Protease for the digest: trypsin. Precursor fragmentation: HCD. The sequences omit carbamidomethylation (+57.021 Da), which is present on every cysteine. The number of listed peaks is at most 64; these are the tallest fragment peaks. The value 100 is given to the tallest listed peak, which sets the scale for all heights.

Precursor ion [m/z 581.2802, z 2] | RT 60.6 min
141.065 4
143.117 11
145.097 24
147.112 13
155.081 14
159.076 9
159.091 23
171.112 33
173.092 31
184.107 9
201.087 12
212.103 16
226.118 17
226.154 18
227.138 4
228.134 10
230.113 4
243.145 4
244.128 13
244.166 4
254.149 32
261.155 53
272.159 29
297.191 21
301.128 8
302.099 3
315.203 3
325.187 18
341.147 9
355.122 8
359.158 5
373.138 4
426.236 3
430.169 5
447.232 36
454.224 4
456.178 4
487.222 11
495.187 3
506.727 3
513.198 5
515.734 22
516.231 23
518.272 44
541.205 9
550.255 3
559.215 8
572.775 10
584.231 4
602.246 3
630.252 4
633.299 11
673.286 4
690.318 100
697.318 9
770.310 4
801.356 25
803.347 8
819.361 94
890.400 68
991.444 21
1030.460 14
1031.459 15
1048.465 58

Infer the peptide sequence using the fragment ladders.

At charge 2+, a precursor m/z of 581.2802 gives a neutral mass of 1160.546 Da.

y ions: C-terminus first, starting mass water plus a proton (19.018):
y1 147.112: +128.094 = K
y2 261.155: +114.043 = N
y3 447.232: +186.077 = W
y4 518.272: +71.040 = A
y5 633.299: +115.027 = D
y6 690.318: +57.019 = G
y7 819.361: +129.043 = E
y8 890.400: +71.039 = A
y9 991.444: +101.044 = T
y10 1048.465: +57.021 = G
From the last y ion up to MH+: 113.09 = L/I

In the b series, reading runs from the N-terminus and begins at a proton (1.007):
b2 171.112: +170.105 = possibly A + V, or G + L/I (order not shown)
b3 272.159: +101.047 = T

LGTAEGDAWNK matches; calculated mass 1160.546 Da. The mass differences alone cannot distinguish L from I.

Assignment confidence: 99%
Interpreted peaks: internal GT-H2O (141.065); a2 (143.117); internal TA-CO (145.097); y1 (147.112); internal TA-H2O (155.081); internal GT (159.076); imm. W (159.091); b2 (171.112); internal TA (173.092); internal AE (201.087); internal GTA-H2O (212.103); internal GTA (230.113); y2-H2O (243.145); y2-NH3 (244.128); a3 (244.166); b3-H2O (254.149); y2 (261.155); b3 (272.159); internal WN (301.128); internal EGD (302.099); b4-H2O (325.187); internal GTAE (359.158); internal GDAW (430.169); y3 (447.232); b5-H2O (454.224); y9-H2O^2 (487.222); y10-H2O^2 (515.734); y10-H2O^2 13C (516.231); y4 (518.272); y5 (633.299); y6-NH3 (673.286); y6 (690.318); b8-H2O (697.318); y7-H2O (801.356); y7 (819.361); y8 (890.400); y9 (991.444); y10-H2O (1030.460); y10-H2O 13C (1031.459); y10 (1048.465)